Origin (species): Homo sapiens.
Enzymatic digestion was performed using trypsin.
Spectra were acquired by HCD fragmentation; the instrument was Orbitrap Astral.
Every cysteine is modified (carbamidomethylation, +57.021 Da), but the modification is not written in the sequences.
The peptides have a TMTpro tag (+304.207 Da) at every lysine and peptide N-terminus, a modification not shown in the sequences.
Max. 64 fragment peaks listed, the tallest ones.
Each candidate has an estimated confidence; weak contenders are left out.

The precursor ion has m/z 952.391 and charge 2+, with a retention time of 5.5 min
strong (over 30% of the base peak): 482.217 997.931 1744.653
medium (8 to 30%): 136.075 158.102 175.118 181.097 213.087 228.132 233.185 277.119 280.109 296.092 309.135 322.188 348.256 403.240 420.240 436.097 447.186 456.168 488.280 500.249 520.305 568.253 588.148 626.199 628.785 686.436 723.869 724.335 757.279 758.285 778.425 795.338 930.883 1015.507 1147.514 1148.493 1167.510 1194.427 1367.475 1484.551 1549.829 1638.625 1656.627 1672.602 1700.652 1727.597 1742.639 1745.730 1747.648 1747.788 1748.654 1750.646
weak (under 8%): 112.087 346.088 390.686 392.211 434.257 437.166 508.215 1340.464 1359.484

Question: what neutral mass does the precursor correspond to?
By the relation M = (m/z − 1.00728) × 2, M is 1902.767 Da.

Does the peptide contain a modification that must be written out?
None.

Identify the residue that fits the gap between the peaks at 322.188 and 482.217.
Measured gap 160.029 versus residue mass 160.031: a match to cysteine (C) with carbamidomethylation.

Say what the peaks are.
112.087 (immonium R-NH3); 136.075 (immonium Y); 175.118 (y1); 322.188 (y2); 420.240 (b1); 436.097 (internal CDC); 482.217 (y3); 520.305 (a2); 757.279 (y5); 1147.514 (b6); 1484.551 (y10)

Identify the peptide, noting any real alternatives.
1. DQYCFECDCFR - high, 95%

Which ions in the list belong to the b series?
b1 and b6.

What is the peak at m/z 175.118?
mz=175.118; ion=y1; description=the last residue (R), charge 1+

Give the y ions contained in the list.
y1, y2, y3, y5 and y10.

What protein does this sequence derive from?
Histone-lysine N-methyltransferase SMYD3 (SMYD3, Q9H7B4), residues 255 to 265.